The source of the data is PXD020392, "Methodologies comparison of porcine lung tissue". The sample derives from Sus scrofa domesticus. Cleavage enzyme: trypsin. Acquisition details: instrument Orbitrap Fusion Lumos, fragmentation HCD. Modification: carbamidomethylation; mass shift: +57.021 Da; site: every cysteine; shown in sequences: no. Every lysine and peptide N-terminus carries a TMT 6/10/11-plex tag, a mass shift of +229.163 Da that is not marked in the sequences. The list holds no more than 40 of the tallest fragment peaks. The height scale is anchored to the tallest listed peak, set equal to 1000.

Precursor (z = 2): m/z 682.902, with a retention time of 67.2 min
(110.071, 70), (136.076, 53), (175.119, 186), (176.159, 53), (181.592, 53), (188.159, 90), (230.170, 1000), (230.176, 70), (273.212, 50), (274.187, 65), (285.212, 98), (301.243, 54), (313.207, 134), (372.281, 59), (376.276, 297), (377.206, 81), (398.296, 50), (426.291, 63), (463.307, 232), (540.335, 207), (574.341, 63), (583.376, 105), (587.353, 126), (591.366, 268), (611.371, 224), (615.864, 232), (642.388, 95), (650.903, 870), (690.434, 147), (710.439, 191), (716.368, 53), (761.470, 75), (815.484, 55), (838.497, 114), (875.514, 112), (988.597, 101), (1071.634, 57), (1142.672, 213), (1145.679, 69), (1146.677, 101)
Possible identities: {"M(+15.99)LNAVQSK": "almost certain"}
Elemental formula: C53[13C]8H107N13[15N]2O17S; Theoretical neutral mass: 1363.7899 Da; Bonds covered: 7 of 7; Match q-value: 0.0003; Stretches of unproven order: none
Interpreted peaks:
m/z 230.170: cleaved tag
m/z 376.276: y1
m/z 377.206: b1
m/z 426.291: b2-CH4SO
m/z 463.307: y2
m/z 540.335: b3-CH4SO
m/z 574.341: y3-NH3
m/z 591.366: y3
m/z 611.371: b4-CH4SO
m/z 650.903: p-CH4SO++
m/z 690.434: y4
m/z 710.439: b5-CH4SO
m/z 761.470: y5
m/z 838.497: b6-CH4SO
m/z 875.514: y6
m/z 988.597: y7